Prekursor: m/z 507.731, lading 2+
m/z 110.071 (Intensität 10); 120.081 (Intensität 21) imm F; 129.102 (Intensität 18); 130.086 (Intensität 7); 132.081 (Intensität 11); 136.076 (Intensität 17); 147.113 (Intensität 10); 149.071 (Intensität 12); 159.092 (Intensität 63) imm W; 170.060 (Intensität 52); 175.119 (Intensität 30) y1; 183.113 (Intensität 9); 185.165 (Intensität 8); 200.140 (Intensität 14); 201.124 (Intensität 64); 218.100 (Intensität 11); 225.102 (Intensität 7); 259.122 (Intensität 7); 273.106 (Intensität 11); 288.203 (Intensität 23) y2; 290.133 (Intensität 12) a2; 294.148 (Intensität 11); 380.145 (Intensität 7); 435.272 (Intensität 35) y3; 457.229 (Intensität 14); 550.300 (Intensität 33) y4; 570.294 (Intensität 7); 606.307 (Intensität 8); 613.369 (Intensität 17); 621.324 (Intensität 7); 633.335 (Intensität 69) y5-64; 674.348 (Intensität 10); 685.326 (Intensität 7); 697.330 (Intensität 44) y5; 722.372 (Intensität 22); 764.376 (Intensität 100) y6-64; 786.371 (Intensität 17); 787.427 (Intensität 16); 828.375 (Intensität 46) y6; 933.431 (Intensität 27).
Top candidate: WMM[Oxidation]DFIR (confidence 99%)
Modifications: oxidation on M3
Chemical formula: C46H67N11O11S2
Calculated mass: 1013.4463 Da
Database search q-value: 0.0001
Precursor neutral mass: 1013.447 Da
Order not fixed by the main ion series: none

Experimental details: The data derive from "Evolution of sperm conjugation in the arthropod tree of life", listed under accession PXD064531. Proteins were subjected to digestion with trypsin. The instrument in this experiment was Orbitrap Fusion Lumos.